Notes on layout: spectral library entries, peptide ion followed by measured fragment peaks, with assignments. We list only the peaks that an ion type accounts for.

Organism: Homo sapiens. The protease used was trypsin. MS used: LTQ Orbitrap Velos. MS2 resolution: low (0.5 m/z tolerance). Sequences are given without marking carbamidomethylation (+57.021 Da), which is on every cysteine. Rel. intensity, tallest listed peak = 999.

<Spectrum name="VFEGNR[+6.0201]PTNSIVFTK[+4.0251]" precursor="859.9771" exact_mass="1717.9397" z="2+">
<mass_to_charge>399.21 498.25 554.71 611.37 672.12 709.32 736.92 784.89 810.54 851.06 1010.45 1021.33 1108.38 1193.50 1221.46 1222.47 1292.59 1320.53 1321.53 1467.57 1468.57 1568.61 1569.61</mass_to_charge>
<I>359 246 151 290 483 282 228 188 207 845 244 133 147 158 668 295 168 999 537 561 407 230 158</I>
<ann>"y3" "y4" "b10 2+" "y5" "y12 2+" "b6" "y13 2+" "b14 2+" "y14 2+" "parent-H2O 2+" "y9" "b9" "b10" "a11" "b11" "b11 isotope" "a12" "b12" "b12 isotope" "b13" "b13 isotope" "b14" "b14 isotope"</ann>
</Spectrum>
Assignment confidence: 0.99